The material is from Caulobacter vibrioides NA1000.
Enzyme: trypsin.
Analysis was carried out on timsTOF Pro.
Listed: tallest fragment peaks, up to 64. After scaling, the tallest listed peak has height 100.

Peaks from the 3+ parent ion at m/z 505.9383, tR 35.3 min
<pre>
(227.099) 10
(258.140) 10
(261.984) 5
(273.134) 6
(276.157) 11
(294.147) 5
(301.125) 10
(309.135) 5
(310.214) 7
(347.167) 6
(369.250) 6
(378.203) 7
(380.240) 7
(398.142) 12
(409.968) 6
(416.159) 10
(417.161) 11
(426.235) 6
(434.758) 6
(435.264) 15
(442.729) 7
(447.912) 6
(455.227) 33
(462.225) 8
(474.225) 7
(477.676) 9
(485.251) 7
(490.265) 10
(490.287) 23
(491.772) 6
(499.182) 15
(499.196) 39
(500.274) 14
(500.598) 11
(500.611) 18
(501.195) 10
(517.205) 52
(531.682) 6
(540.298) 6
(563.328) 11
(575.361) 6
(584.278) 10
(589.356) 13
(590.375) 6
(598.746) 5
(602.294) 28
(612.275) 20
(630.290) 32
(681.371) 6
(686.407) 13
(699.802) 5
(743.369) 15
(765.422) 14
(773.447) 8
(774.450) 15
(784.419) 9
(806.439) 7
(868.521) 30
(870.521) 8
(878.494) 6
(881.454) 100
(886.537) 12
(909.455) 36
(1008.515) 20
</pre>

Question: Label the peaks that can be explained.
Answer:
y(2)+ +EK	276.157
y(4)+ +IT	490.287
y(5)+ +V	589.356
y(6)+ +P	686.407
y(7)+ +S	773.447
y(8)+ +L	886.537
b(2)+ +HY	301.125
b(3)+ +D	416.159
b(4)+ +T	517.205
b(5)+ +I	630.290
b(6)+ +L	743.369
y(2)-H2O+	258.140
y(8)-H2O+	868.521
y(8)-H2O++	434.758
y(12)-NH3++	681.371
b(3)-H2O+	398.142
b(4)-H2O+	499.196
b(5)-H2O+	612.275
b(8)-H2O+	909.455
b(8)-H2O++	455.227
b(9)-H2O+	1008.515
a(2)+	273.134
a(5)+	602.294
prec-NH3+++	500.274
internal PVI	310.214
prec-NH3+++ iso1	500.611

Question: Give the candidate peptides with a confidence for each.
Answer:
- HYDTILSPVITEK | 0.99

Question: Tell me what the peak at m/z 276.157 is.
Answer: Assignment for m/z 276.157: y(2)+, i.e. the last 2 residues (EK), charge 1+.

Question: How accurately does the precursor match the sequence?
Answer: Against the calculated m/z of 505.9400, the error is -3.3 ppm.

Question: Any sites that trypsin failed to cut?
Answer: The peptide contains none.